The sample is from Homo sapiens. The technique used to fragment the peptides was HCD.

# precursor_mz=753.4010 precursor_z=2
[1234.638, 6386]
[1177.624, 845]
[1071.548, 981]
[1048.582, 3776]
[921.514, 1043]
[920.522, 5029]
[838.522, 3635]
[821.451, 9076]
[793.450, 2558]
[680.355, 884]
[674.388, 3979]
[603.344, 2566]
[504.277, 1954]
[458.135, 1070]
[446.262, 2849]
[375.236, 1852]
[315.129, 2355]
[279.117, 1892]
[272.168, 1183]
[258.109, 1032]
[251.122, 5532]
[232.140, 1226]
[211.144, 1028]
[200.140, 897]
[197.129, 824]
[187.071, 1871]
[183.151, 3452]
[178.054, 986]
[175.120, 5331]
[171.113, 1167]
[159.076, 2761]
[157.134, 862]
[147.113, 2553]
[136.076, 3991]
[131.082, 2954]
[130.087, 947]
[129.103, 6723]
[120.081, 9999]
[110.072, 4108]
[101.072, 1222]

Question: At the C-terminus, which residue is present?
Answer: That is arginine (R).

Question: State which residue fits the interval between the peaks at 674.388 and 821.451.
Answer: They sit 147.063 apart, and that matches phenylalanine (F) (residue mass 147.068).

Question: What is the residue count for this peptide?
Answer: Its length is 14 residues.

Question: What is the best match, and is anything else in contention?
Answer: SAIGEQVFAVESIR
Certainty: 99%

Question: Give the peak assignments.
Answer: imm(F) at 120.08, y7 at 821.45, y11 at 1234.64, y1 at 175.12, y8 at 920.52, y6 at 674.39, y9 at 1048.58, a2 at 131.08, b2 at 159.08, y5 at 603.34, internal-GEQ at 315.13, y4 at 504.28, internal-GE at 187.07, y3 at 375.24, imm(Q) at 101.07, internal-IG at 171.11, internal-EQ at 258.11, y10 at 1177.62

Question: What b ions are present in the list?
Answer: b2.

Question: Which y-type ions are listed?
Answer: y1, y3, y4, y5, y6, y7, y8, y9, y10 and y11.